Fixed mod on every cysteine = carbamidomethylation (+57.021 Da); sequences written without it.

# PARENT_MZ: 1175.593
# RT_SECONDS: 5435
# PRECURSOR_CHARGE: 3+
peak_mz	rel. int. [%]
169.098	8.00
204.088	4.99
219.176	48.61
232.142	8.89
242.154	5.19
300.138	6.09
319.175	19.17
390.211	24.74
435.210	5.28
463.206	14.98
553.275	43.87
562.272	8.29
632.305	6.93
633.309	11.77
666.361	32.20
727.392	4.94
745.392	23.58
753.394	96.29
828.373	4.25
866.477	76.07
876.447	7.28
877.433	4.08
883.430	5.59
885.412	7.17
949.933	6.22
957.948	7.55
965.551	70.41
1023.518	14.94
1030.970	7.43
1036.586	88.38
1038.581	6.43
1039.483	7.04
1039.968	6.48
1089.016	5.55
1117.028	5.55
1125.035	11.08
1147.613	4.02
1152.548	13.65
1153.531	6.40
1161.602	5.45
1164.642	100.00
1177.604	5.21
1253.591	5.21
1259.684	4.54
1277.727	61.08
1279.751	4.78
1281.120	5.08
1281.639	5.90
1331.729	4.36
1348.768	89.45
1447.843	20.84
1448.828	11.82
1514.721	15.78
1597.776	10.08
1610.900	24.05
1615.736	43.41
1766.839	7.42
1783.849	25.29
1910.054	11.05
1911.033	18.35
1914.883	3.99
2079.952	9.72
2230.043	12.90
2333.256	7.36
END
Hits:
1) EKMTQIM(ox)FETFNVPAMYVAIQAVLSLYASGR [0.65]
2) EKM(ox)TQIMFETFNVPAMYVAIQAVLSLYASGR [0.30]
The peaks do not settle the modification site.
Observed mass: 3523.757 Da
Interpreted peaks, taking the likeliest candidate: {"y2": 232.142, "y3": 319.175, "y4": 390.211, "y5": 553.275, "y6": 666.361, "y7": 753.394, "y8": 866.477, "y9": 965.551, "y10": 1036.586, "y11": 1164.642, "y12": 1277.727, "y13": 1348.768, "y14": 1447.843, "y15": 1610.900, "b15": 1783.849, "b16": 1914.883, "b16^2+": 957.948, "b17^2+": 1039.483, "b18^2+": 1089.016, "y11-NH3": 1147.613, "y13-NH3": 1331.729, "b15-NH3": 1766.839, "b15-H2O^2+": 883.430, "b17-NH3^2+": 1030.970, "b19-H2O": 2230.043, "int(PA)": 169.098, "int(QI)": 242.154, "int(PAM)": 300.138, "int(PAMY)": 463.206, "int(PAMYV)": 562.272, "int(PAMYVA)": 633.309}

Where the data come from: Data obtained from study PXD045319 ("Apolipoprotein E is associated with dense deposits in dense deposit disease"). Biological source: Homo sapiens. The sample: material: laser-microdissected glomeruli (FFPE kidney biopsy); clinical group: dense deposit disease. Peptides were produced with trypsin as the protease.